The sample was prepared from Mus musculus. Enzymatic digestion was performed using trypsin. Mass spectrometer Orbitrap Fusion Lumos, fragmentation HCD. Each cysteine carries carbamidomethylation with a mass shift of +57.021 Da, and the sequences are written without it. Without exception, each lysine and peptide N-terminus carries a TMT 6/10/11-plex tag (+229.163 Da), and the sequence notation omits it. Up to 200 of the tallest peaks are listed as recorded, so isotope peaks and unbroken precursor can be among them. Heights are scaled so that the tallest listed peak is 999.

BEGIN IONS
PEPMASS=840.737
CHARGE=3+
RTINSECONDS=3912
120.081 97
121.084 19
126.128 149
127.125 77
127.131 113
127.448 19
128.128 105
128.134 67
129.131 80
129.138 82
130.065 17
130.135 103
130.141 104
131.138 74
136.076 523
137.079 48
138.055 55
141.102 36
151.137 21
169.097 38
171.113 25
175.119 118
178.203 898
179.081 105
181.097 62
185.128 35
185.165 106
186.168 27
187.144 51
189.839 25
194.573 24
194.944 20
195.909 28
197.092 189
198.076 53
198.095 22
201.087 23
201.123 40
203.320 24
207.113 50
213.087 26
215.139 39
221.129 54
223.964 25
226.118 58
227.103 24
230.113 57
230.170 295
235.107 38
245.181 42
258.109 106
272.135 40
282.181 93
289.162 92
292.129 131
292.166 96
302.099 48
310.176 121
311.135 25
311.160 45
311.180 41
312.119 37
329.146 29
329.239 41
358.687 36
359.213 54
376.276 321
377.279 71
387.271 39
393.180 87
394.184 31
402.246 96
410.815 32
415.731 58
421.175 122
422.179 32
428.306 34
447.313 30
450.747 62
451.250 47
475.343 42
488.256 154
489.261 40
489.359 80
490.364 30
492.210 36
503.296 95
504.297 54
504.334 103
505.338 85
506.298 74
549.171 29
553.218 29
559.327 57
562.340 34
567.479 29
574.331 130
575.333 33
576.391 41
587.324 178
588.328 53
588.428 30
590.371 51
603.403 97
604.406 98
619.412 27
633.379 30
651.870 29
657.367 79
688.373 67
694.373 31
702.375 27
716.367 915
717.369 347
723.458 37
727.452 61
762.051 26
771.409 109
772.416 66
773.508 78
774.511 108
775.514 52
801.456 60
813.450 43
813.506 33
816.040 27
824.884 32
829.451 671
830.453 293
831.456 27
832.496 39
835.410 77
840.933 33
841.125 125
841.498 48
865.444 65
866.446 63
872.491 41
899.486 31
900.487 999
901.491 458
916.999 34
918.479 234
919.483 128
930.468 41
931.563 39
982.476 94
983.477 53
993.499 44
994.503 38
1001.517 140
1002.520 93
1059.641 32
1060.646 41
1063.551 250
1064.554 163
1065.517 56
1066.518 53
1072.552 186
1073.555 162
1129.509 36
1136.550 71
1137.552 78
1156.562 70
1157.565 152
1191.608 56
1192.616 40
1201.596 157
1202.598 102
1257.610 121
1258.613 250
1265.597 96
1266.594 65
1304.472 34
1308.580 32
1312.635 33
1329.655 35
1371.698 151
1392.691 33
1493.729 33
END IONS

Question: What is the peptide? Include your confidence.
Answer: EEVELAYQEAM(ox)FNM(ox)ATLNR (confident, 99%)

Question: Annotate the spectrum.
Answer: 900.487: b6, 716.367: b4, 829.451: b5, 136.076: imm. Y, 901.491: b6 isotope, 717.369: b4 isotope, 230.170: intact tag, 830.453: b5 isotope, 1063.551: b7, 918.479: y8-CH4SO, 587.324: b3, 1064.554: b7 isotope, 488.256: b2, 126.128: reporter, 574.331: y5, 919.483: y8-CH4SO isotope, 421.175: YQE internal, 175.119: y1, 127.131: reporter, 771.409: y7-CH4SO, 128.128: reporter, 130.141: reporter, 130.135: reporter, 120.081: imm. F, 1265.597: y11-CH4SO, 402.246: y3, 503.296: y4, 982.476: y8, 289.162: y2, 129.138: reporter, 129.131: reporter, 657.367: y6-CH4SO, 1137.552: y10-CH4SO isotope, 127.125: reporter, 835.410: y7, 131.138: reporter, 1136.550: y10-CH4SO, 128.134: reporter, 688.373: a4, 772.416: y7-CH4SO isotope, 1266.594: y11-CH4SO isotope, 801.456: a5, 559.327: a3, 1191.608: b8, 1065.517: y9-CH4SO, 504.297: y4 isotope, 359.213: b1, 983.477: y8 isotope, 1066.518: y9-CH4SO isotope, 588.328: b3 isotope, 137.079: imm. Y isotope, 872.491: a6, 1192.616: b8 isotope, 489.261: b2 isotope, 272.135: y2-NH3, 1129.509: y9, 492.210: AYQE internal, 575.333: y5 isotope, 422.179: YQE internal isotope, 329.146: QEA internal, 831.456: b5 2nd isotope, 311.135: QEA-H2O internal, 121.084: imm. F isotope

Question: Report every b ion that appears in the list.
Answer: b1, b2, b3, b4, b5, b6, b7 and b8.